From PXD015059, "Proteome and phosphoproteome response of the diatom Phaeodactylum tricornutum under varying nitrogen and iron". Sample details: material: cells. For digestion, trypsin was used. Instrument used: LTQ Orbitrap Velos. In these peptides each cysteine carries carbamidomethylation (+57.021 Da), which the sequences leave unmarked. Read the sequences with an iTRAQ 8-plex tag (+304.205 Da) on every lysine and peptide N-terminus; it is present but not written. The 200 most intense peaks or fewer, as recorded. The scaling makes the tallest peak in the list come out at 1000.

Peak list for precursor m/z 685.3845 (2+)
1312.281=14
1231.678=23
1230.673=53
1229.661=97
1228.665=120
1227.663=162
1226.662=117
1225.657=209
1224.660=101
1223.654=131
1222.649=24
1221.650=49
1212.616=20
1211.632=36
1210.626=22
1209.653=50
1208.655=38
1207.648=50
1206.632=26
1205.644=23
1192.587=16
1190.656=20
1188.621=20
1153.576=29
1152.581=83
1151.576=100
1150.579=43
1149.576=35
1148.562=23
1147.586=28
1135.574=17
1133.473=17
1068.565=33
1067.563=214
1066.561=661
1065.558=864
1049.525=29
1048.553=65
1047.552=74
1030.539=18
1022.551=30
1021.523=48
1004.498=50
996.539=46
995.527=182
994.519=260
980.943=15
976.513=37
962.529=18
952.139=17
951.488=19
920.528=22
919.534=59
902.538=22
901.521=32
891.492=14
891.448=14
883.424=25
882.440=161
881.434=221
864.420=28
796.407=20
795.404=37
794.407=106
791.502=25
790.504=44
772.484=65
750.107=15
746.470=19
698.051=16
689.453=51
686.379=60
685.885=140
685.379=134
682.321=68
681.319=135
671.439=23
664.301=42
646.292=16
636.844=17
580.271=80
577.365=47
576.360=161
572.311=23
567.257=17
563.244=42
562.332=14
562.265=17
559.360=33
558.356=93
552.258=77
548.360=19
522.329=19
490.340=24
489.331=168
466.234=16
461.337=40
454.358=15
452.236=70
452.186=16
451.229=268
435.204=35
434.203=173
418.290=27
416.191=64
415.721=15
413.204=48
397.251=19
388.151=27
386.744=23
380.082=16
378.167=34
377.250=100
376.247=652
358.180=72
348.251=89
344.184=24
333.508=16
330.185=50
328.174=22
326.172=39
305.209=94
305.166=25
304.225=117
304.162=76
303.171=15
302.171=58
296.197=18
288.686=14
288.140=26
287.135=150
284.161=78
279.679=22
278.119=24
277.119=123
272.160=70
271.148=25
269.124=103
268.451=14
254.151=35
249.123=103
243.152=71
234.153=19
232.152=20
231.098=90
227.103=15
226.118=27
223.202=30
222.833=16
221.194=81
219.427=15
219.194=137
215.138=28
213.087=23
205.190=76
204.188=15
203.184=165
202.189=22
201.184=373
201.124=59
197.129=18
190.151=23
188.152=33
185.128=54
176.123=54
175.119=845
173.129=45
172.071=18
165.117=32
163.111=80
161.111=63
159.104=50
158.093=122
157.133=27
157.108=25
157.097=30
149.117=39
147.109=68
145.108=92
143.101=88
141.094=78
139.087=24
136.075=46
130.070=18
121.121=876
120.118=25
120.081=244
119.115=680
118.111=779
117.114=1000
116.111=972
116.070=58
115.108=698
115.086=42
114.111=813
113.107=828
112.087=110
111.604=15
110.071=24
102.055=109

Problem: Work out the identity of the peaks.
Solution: 117.114: tag reporter, 116.111: tag reporter, 121.121: tag reporter, 175.119: y1, 113.107: tag reporter, 114.111: tag reporter, 118.111: tag reporter, 115.108: tag reporter, 119.115: tag reporter, 376.247: b1, 451.229: y3, 994.519: y8, 881.434: y7, 995.527: y8 M+1, 434.203: y3-NH3, 489.331: b2, 576.360: b3, 882.440: y7 M+1, 287.135: y2-NH3, 685.885: p^2 M+1, 681.319: y5, 685.379: p^2, 277.119: internal EF, 158.093: y1-NH3, 112.087: immonium R-NH3, 102.055: immonium E, 794.407: y6, 249.123: internal EF-CO, 377.250: b1 M+1, 558.356: b3-H2O, 231.098: internal TE, 348.251: a1, 580.271: y4, 284.161: internal SLT-H2O, 304.162: y2, 452.236: y3 M+1, 682.321: y5 M+1, 772.484: b5-H2O, 201.124: internal LS, 919.534: b6, 302.171: internal SLT, 176.123: y1 M+1, 689.453: b4, 577.365: b3 M+1, 996.539: y8 M+2, 173.129: internal LS-CO, 790.504: b5, 664.301: y5-NH3, 563.244: y4-NH3, 461.337: a2, 326.172: internal LTE-H2O, 976.513: y8-H2O, 795.404: y6 M+1, 435.204: y3-NH3 M+1, 378.167: internal TEF, 559.360: b3-H2O M+1, 901.521: b6-H2O, 215.138: internal LT, 864.420: y7-NH3, 288.140: y2-NH3 M+1, 305.166: y2 M+1, 120.118: tag reporter, 791.502: b5 M+1, 157.108: y1-H2O, 344.184: internal LTE, 671.439: b4-H2O, 213.087: internal TE-H2O, 796.407: y6 M+2, 548.360: a3, 197.129: internal LT-H2O, 562.265: y4-H2O, 303.171: internal SLT M+1

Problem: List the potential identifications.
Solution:
* ALSLTEFER - 99%

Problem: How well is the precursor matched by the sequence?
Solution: By calculation the m/z is 685.3851, which means an error of -0.8 ppm.

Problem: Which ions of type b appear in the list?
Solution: b1, b2, b3, b4, b5 and b6.